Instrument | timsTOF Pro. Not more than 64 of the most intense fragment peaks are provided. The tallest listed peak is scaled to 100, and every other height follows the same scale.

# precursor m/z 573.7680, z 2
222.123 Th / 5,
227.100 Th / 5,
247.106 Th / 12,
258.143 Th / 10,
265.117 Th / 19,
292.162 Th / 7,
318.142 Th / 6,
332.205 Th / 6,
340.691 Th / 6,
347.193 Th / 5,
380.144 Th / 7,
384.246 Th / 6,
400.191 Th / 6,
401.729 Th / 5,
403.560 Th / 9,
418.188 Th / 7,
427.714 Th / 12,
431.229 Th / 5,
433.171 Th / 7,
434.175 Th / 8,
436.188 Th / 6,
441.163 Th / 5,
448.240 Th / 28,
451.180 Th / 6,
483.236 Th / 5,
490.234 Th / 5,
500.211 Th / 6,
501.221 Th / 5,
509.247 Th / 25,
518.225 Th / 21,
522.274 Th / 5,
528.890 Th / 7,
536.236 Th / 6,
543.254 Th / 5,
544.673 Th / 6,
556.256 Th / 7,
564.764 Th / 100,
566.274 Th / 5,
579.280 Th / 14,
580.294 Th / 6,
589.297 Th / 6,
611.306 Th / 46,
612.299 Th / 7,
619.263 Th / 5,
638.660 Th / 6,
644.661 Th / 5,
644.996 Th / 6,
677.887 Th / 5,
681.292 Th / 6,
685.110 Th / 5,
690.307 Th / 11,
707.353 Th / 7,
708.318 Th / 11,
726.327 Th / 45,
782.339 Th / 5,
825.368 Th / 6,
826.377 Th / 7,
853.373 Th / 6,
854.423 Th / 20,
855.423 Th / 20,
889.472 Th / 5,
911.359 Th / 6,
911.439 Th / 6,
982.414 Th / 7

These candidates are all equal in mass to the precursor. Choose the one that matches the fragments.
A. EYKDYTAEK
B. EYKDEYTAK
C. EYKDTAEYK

A

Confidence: 0.99
Labelled peaks: 258.143 is y2-H2O; 265.117 is a2; 292.162 is int YK; 347.193 is y3; 380.144 is int DYT; 427.714 is y7^2+; 436.188 is b7^2+; 448.240 is y4; 451.180 is int DYTA; 509.247 is y8^2+; 518.225 is b4-H2O; 536.236 is b4; 564.764 is precursor-H2O^2+; 611.306 is y5; 681.292 is b5-H2O; 708.318 is y6-H2O; 726.327 is y6; 782.339 is b6-H2O; 853.373 is b7-H2O; 854.423 is y7; 855.423 is y7 iso1; 982.414 is b8-H2O